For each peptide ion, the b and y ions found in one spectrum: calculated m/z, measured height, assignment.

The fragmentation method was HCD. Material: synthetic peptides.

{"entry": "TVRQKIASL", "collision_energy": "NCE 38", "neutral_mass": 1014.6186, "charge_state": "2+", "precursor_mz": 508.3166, "mz_values": [914.578, 884.531, 815.510, 797.499, 726.462, 659.409, 613.378, 531.350, 485.283, 457.793, 442.769, 408.259, 403.255, 399.253, 363.735, 357.224, 307.193, 290.171, 243.145, 219.134, 201.123, 132.102], "intensity_values": [1, 4, 10, 29, 40, 1, 100, 1, 17, 1, 12, 1, 1, 28, 32, 22, 10, 6, 1, 67, 23, 32], "ann": ["y8", "b8", "y7", "b7", "b6", "y6", "b5", "y5", "b4", "y8++", "b8++", "y7++", "y4", "b7++", "b6++", "b3", "b5++", "y3", "b4++", "y2", "b2", "y1"]}

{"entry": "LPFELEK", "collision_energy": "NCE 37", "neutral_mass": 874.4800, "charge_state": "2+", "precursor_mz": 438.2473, "mz_values": [665.350, 518.282, 487.255, 389.239, 381.705, 211.144, 147.113], "intensity_values": [50, 22, 31, 31, 24, 32, 100], "ann": ["y5", "y4", "b4", "y3", "y6++", "b2", "y1"]}

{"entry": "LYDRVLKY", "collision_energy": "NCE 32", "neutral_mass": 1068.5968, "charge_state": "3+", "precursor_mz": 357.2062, "mz_values": [793.457, 678.430, 647.351, 548.283, 478.764, 397.232, 339.719, 310.176, 182.081], "intensity_values": [59, 8, 100, 4, 19, 29, 6, 57, 75], "ann": ["y6", "y5", "b5", "b4", "y7++", "y6++", "y5++", "y2", "y1"]}

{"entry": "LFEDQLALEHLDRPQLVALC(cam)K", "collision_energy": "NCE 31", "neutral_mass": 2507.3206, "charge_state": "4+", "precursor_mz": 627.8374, "mz_values": [1199.656, 1101.599, 1084.630, 1060.070, 1045.057, 1002.557, 938.527, 928.528, 903.463, 881.985, 846.467, 817.409, 799.086, 789.925, 750.063, 725.403, 707.049, 668.707, 656.874, 633.288, 626.021, 600.332, 590.333, 588.326, 564.647, 542.818, 526.952, 505.229, 491.265, 483.938, 464.768, 420.228, 390.202, 307.143, 261.160, 147.113], "intensity_values": [2, 2, 5, 13, 3, 9, 44, 7, 2, 100, 62, 3, 24, 53, 47, 52, 28, 8, 17, 4, 18, 15, 5, 19, 7, 8, 2, 2, 17, 9, 2, 11, 3, 37, 41, 16], "ann": ["y10", "b19++", "y9", "y18++", "b18++", "y17++", "y16++", "y8", "b15++", "y15++", "y14++", "b7", "y20+++", "y13++", "y19+++", "y12++", "y18+++", "y17+++", "y11++", "b5", "y16+++", "y10++", "y5", "y15+++", "y14+++", "y9++", "y13+++", "b4", "y4", "y12+++", "y8++", "y3", "b3", "y2", "b2", "y1"]}